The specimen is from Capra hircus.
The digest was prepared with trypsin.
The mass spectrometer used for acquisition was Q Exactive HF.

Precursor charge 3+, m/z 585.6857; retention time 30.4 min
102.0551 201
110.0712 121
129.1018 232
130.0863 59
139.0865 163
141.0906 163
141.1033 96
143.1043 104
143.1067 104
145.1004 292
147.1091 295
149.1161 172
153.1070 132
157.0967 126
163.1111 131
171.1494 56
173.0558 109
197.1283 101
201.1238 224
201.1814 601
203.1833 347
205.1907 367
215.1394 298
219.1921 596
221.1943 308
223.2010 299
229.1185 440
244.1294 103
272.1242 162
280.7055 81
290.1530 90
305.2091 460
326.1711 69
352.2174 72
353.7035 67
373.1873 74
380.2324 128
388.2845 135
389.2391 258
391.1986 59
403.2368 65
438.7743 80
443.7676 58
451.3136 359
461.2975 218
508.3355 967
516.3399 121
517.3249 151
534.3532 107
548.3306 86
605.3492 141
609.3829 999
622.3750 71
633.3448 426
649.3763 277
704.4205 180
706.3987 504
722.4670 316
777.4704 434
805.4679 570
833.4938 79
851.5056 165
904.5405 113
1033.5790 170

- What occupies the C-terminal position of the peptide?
  Lysine, written K.

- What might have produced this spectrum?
  - TK(itraq8)DGVVEITGK(itraq8) 99%

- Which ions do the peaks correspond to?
  102.0551 immonium E
272.1242 int(DGV)
305.2091 whole tag
353.7035 b4^2
403.2368 b5^2
443.7676 b6-H2O^2
451.3136 y1
508.3355 y2
516.3399 b2-H2O
517.3249 b2-NH3
534.3532 b2
605.3492 int(K(itraq8)DG)
609.3829 y3
649.3763 b3
704.4205 int(K(itraq8)DGV)
706.3987 b4
722.4670 y4
777.4704 a5
805.4679 b5
833.4938 y5-H2O
851.5056 y5
904.5405 b6
1033.5790 b7